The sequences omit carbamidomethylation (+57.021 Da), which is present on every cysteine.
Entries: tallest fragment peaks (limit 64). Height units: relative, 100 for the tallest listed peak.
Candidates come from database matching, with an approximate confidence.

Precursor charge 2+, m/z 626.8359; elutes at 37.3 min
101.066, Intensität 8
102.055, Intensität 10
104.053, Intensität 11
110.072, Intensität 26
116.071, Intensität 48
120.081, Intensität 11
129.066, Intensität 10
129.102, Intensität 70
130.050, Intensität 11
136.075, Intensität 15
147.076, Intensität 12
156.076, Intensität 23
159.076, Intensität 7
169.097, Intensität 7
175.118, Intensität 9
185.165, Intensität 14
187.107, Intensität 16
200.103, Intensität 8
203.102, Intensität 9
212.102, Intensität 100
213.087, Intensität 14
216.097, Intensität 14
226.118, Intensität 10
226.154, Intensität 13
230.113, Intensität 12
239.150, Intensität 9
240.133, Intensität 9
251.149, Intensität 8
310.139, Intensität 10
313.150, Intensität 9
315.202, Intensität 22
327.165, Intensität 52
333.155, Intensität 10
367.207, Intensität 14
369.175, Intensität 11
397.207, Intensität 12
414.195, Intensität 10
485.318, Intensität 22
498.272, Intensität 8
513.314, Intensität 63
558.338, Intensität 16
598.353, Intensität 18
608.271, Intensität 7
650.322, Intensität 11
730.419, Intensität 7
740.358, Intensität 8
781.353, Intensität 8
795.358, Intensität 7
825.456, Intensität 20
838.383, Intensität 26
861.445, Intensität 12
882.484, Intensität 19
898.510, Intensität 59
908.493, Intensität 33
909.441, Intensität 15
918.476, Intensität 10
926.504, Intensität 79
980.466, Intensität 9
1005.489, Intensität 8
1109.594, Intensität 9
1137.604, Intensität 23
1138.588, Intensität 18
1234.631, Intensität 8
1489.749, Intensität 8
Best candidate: VRTGVPSQTPNP - fairly high
Modifications: none | Monoisotopic mass: 1251.6571 Da | Error: +0.1 ppm | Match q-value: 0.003 | Protein: Mucin-13 (Muc13, P19467) | Residues: 550-561 | Observed mass: 1251.657 Da | Stretches of unproven order: V1-V5, P6-Q8
Peak assignments:
116.071 y1
230.113 y2
327.165 y3
740.358 y7
513.314 b5
825.456 b8
926.504 b9
1137.604 b11
212.102 y2-H2O
213.087 y2-NH3
310.139 y3-NH3
980.466 y10-NH3
239.150 b2-NH3
908.493 b9-H2O
485.318 a5
898.510 a9
313.150 internal PSQ
414.195 internal PSQT

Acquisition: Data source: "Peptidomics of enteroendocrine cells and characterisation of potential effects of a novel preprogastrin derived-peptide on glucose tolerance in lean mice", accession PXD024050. Biological source: Mus musculus. The samples were not digested with a protease. Recorded on Q Exactive.